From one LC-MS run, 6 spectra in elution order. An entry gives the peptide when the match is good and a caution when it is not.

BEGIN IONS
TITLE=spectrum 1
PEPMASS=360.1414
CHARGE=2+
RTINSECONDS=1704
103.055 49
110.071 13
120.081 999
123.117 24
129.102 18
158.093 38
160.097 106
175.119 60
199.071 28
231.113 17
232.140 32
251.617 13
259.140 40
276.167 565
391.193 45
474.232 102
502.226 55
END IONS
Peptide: no confident match

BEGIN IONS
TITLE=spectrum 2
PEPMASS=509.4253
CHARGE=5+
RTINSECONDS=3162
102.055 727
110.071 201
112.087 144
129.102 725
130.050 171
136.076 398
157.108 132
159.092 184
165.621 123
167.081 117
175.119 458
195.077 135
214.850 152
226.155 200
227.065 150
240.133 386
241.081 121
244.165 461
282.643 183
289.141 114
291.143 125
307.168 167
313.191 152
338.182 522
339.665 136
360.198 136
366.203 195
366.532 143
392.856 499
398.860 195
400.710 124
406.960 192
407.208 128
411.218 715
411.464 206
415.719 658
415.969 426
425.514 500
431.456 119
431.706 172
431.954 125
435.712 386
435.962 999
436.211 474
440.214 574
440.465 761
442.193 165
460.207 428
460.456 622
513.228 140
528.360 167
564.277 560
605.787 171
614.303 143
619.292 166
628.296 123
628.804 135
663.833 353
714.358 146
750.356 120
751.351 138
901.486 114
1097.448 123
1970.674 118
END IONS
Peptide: unassigned

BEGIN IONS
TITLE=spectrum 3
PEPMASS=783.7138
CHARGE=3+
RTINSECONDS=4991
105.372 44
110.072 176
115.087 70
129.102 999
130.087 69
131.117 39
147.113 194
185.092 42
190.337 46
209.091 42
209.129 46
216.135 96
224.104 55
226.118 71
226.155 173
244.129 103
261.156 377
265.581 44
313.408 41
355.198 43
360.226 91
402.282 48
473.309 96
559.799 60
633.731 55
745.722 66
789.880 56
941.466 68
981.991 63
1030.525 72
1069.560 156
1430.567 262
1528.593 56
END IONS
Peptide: KPSGLNGEASKS[Phospho]QEM[Oxidation]VHLVNK
Posterior probability: 0.80
Not ruled out: KPSGLNGEAS[Phospho]KSQEM[Oxidation]VHLVNK (prob. 0.05); none of these (prob. 0.15)
Too few site-determining ions to place the modification firmly.
Peaks accounted for, assuming the first: y1 +K = 147.113; y2 +N = 261.156; y3 +V = 360.226; y4 +L = 473.309; b2 +KP = 226.155; b10 = 941.466; b11 +K = 1069.560; y1-H2O = 129.102; y1-NH3 = 130.087; y2-NH3 = 244.129; b2-NH3 = 209.129; internal PSGL = 355.198; imm. H = 110.072

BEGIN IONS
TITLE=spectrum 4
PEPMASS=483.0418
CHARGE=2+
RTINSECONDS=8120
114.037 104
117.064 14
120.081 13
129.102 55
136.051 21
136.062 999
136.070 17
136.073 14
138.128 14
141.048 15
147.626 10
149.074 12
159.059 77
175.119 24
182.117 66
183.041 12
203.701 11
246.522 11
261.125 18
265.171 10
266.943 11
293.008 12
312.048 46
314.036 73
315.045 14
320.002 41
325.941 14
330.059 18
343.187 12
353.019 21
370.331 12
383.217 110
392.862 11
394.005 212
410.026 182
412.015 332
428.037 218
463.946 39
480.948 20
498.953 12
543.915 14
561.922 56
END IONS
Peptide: unidentified

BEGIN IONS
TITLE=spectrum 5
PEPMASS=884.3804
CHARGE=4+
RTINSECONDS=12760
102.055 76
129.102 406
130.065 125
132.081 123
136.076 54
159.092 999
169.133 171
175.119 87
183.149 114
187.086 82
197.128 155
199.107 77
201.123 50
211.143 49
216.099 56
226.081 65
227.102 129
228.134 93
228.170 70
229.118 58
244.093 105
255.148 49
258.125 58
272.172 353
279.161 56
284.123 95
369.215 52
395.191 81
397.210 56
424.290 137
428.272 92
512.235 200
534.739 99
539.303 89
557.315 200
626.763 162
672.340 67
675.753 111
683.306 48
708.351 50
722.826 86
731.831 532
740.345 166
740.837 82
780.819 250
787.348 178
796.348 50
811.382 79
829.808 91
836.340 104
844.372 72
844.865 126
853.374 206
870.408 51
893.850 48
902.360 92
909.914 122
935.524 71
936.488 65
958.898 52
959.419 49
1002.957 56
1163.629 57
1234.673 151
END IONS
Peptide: unknown

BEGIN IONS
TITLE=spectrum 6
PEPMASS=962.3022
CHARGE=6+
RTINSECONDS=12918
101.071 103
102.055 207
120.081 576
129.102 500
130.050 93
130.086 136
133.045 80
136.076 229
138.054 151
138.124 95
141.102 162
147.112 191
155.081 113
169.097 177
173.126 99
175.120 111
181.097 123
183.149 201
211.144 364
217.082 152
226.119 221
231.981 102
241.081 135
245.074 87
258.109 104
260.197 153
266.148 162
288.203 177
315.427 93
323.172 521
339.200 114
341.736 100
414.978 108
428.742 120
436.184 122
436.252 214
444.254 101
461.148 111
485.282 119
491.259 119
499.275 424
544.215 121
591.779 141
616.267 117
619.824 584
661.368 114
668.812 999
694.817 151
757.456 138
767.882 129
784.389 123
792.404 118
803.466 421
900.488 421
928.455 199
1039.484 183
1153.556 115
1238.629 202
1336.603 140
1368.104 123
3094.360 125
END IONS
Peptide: no peptide assigned

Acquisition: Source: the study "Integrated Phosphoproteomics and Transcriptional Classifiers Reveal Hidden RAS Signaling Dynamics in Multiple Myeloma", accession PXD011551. This sample is of Homo sapiens origin. Recorded for this sample: health: multiple myeloma; strain: MM.1S; extract: phosphopeptide enrichment (Fe3+-IMAC). The peptides come from proteins digested with trypsin. Run on Q Exactive Plus, fragmented with HCD.